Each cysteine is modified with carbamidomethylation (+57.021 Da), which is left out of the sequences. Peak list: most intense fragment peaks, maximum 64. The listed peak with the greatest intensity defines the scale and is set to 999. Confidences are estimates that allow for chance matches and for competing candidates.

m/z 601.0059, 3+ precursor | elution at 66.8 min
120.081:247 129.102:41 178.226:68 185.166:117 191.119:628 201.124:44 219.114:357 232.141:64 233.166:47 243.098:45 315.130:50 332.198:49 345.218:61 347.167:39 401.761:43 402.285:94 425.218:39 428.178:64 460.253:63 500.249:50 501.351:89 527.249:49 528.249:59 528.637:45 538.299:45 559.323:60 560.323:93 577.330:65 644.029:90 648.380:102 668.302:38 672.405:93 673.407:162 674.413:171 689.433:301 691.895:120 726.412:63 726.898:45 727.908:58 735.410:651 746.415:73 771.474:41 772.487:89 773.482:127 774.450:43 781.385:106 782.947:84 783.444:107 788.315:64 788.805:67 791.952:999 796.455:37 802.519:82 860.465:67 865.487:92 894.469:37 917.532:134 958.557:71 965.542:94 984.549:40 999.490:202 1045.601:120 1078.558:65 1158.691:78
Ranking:
1. AFLSSHLQDLSTVVRK | near certain, 99%
Molecular formula: C80H133N23O24
Calculated monoisotopic mass: 1799.9894 Da
Backbone bonds with an ion: 12 of 15
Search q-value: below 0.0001
Protein: Collagen alpha-1(XV) chain (Col15a1, O35206)
Position in protein: 1231-1246
Precursor neutral mass: 1799.996 Da
Order taken from the database: S11-T12, V14-K16
Interpreted peaks: 791.952: y_14++ | 735.410: y_13++ | 191.119: a_2+ | 219.114: b_2+ | 689.433: y_6+ | 120.081: immonium F | 999.490: b_9+ | 917.532: y_8+ | 1045.601: y_9+ | 691.895: y_12++ | 783.444: y_14-NH3++ | 648.380: y_11++ | 402.285: y_3+ | 672.405: y_6-NH3+ | 865.487: y_15++ | 501.351: y_4+ | 782.947: y_14-H2O++ | 802.519: y_7+ | 1158.691: y_10+ | 577.330: y_15+++ | 726.412: y_13-H2O++ | 345.218: y_6++ | 500.249: b_9++ | 332.198: b_3+ | 726.898: y_13-NH3++ | 201.124: internal-LS | 401.761: y_7++ | 129.102: y_1-H2O+ | 425.218: internal-LSSH

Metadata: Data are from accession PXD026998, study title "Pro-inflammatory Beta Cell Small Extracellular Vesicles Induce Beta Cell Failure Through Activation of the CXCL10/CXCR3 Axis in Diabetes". Organism: Mus musculus. Sample conditions: strain: MIN6; material: small extracellular vesicles from beta cells; treatment: pro-inflammatory cytokines. Enzyme used for proteolysis: trypsin. Spectra from Orbitrap Fusion Lumos, fragmentation method HCD.